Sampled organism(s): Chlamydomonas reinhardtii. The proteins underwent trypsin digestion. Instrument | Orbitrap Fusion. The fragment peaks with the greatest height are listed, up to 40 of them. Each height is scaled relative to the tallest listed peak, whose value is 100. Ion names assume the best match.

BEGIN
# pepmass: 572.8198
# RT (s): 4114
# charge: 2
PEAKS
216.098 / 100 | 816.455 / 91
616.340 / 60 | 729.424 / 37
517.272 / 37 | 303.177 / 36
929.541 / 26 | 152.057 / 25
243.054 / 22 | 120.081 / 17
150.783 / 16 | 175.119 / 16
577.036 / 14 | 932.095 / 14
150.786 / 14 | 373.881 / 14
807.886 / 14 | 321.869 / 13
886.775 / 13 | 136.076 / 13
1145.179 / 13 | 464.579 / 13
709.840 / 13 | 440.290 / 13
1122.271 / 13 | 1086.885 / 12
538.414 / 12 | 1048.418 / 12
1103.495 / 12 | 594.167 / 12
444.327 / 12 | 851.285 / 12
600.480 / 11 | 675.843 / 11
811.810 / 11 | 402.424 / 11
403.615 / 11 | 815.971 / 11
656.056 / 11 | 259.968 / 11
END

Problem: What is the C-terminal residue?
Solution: R = arginine.

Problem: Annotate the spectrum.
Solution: 175.119 [y1], 216.098 [b2], 303.177 [y3], 517.272 [y5], 616.340 [y6], 729.424 [y7], 816.455 [y8], 929.541 [y9]

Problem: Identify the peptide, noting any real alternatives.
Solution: TNISLVVDGAR
Reliability: near certain
Could also be: n/a